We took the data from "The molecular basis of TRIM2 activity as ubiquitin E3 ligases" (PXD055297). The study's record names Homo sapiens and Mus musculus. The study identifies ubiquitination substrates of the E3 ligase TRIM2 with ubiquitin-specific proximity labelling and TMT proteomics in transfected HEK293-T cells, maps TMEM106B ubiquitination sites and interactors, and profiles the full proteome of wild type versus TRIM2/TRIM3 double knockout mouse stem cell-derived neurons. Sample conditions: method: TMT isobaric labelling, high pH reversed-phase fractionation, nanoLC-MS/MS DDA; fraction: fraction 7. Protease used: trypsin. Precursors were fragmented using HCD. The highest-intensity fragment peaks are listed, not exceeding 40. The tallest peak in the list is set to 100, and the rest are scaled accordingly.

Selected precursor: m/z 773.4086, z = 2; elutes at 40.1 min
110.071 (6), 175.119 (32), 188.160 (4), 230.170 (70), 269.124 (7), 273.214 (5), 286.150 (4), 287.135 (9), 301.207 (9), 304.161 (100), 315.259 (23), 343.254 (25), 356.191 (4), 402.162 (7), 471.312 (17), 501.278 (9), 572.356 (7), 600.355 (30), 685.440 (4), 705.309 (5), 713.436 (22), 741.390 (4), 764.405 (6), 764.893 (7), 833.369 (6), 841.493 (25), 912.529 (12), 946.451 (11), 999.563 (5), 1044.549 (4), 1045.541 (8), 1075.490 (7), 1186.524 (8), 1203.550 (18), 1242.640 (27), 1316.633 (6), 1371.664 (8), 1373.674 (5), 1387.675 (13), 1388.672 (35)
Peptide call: (tmt)-IQELQASQDER
Posterior probability: 99%
Modified residues: a TMT 6/10/11-plex tag on the N-terminus
Chemical formula: C61[13C]4H109N18[15N]O24
Theoretical neutral mass: 1544.7997 Da
Precursor mass error: +1.9 ppm
Explained intensity: 81%
Cleavages seen: 9 of 10
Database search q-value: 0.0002
Source protein: Mitotic spindle assembly checkpoint protein MAD1 (Mad1l1, Q9WTX8)
Location: 208-218
Neutral mass: 1544.803 Da
Order not fixed by the main ion series: Q8-D9
Ions assigned: 175.119 = y1, 230.170 = cleaved tag, 286.150 = y2-H2O, 287.135 = y2-NH3, 304.161 = y2, 315.259 = a1, 343.254 = b1, 402.162 = y3-NH3, 471.312 = b2, 572.356 = a3, 600.355 = b3, 685.440 = a4, 705.309 = y6, 713.436 = b4, 764.405 = prec-H2O++, 764.893 = prec-NH3++, 833.369 = y7, 841.493 = b5, 912.529 = b6, 946.451 = y8, 999.563 = b7, 1075.490 = y9, 1186.524 = y10-NH3, 1203.550 = y10, 1242.640 = b9, 1371.664 = b10